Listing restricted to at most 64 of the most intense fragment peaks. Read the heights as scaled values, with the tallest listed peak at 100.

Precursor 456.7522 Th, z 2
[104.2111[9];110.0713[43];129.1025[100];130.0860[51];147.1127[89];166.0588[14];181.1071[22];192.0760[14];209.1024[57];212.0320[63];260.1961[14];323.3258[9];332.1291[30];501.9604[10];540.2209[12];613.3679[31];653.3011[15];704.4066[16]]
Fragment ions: 110.0713 is imm. H | 129.1025 is y1-H2O+ | 130.0860 is y1-NH3+ | 147.1127 is y1+ | 181.1071 is a2+ | 209.1024 is b2+ | 260.1961 is y2+ | 332.1291 is MEA internal | 540.2209 is b5+ | 653.3011 is b6+ | 704.4066 is y6+
Match: AHMEALLK - 0.99
Modified residues: none
Formula: C40H69N11O11S
Calculated monoisotopic mass: 911.4899 Da
Mass error: -0.0 ppm
Intensity explained: 75%
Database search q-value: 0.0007
From protein: Putative acetyltransferase YjbC (yjbC, O31601)
Organism: Bacillus subtilis
Residues the ladder does not order: A1-H2, M3-A5

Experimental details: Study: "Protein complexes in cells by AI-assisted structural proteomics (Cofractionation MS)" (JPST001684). Sample from Bacillus subtilis subsp. subtilis str. 168. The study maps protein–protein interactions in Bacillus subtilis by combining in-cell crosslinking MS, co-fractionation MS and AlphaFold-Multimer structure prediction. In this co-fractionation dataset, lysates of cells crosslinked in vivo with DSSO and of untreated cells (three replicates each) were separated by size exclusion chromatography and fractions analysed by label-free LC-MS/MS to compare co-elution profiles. The sample: strain: 168. Proteolysis was carried out with trypsin. Instrument for these spectra: Q Exactive.